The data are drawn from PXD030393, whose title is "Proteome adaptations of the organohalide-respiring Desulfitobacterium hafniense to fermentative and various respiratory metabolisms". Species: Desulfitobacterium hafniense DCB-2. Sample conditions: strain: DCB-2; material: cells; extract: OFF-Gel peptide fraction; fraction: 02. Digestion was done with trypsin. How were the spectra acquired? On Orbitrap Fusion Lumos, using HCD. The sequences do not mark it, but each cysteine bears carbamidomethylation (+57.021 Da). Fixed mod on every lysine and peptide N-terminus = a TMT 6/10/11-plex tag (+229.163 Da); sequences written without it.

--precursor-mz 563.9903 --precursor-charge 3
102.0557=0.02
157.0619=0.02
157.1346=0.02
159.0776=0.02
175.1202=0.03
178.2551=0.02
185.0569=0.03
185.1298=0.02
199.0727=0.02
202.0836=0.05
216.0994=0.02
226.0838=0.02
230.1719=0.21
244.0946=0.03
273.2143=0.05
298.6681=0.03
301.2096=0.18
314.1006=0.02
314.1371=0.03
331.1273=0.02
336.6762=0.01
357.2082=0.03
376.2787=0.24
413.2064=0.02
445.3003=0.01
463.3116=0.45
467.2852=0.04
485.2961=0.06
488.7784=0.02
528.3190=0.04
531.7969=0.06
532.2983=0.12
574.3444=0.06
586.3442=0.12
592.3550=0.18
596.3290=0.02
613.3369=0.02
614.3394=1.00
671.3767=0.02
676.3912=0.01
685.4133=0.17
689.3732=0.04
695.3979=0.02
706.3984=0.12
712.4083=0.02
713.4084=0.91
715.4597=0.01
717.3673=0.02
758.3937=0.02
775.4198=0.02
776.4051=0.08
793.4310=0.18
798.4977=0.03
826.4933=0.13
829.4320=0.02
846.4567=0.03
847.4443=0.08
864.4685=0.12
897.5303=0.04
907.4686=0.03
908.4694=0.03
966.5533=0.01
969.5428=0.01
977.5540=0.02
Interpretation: APSEVIASNESK, high
Modified residues: only the fixed ones
Chemical formula: C67[13C]8H126N16[15N]2O25
Error: +8.3 ppm
Share of listed intensity explained: 88%
Bond coverage: 10 of 11
Protein's organism: Desulfitobacterium hafniense
Neutral mass: 1688.949 Da
Cleavage: one end was not made by the enzyme
Fragment ions: 376.2787 -> y1 | 463.3116 -> y2 | 592.3550 -> y3 | 706.3984 -> y4 | 793.4310 -> y5 | 864.4685 -> y6 | 977.5540 -> y7 | 301.2096 -> b1 | 485.2961 -> b3 | 614.3394 -> b4 | 713.4084 -> b5 | 826.4933 -> b6 | 897.5303 -> b7 | 445.3003 -> y2-H2O | 574.3444 -> y3-H2O | 689.3732 -> y4-NH3 | 775.4198 -> y5-H2O | 776.4051 -> y5-NH3 | 846.4567 -> y6-H2O | 847.4443 -> y6-NH3 | 467.2852 -> b3-H2O | 596.3290 -> b4-H2O | 695.3979 -> b5-H2O | 966.5533 -> b8-H2O | 273.2143 -> a1 | 586.3442 -> a4 | 685.4133 -> a5 | 798.4977 -> a6 | 157.1346 -> int IA-CO | 159.0776 -> int AS | 185.1298 -> int IA | 202.0836 -> int SN | 216.0994 -> int NE-CO | 226.0838 -> int NE-H2O | 244.0946 -> int NE | 314.1371 -> int PSE | 331.1273 -> int SNE | 413.2064 -> int PSEV | 102.0557 -> imm. E | 230.1719 -> tag ion